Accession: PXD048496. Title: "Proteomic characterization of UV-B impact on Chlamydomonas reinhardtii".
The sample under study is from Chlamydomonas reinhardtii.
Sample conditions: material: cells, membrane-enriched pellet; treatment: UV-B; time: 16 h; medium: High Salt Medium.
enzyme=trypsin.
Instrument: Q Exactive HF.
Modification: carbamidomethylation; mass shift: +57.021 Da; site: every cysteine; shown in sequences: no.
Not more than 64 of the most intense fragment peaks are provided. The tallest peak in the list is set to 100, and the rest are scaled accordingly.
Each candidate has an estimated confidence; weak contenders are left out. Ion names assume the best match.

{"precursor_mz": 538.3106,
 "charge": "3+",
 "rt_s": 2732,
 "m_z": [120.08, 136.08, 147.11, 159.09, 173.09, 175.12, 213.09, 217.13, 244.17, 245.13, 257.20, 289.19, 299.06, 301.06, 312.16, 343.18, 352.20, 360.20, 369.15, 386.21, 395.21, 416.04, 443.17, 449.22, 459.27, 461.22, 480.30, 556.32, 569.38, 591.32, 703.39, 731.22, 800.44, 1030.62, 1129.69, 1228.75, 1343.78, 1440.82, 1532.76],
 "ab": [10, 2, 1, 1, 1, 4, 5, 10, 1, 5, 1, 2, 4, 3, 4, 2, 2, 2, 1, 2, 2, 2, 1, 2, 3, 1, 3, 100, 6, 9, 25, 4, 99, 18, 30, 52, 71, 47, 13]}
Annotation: y1 +R (175.12), y5 (569.38), y8(2+) +AYR (480.30), y9 +A (1030.62), y10 +V (1129.69), y11 +V (1228.75), y12 +D (1343.78), y13 +P (1440.82), b2 +AT (173.09), internal PD (213.09), internal PDV (312.16), imm. Y (136.08)
Likeliest peptide: ATPDVVAAYRPLLAR (99%)
Elemental formula: C73H121N21O20 | Monoisotopic mass: 1611.9097 Da | Error: +0.2 ppm | Matched intensity: 44% | Order not fixed by the main ion series: A1-T2, A8-R10, P11-A14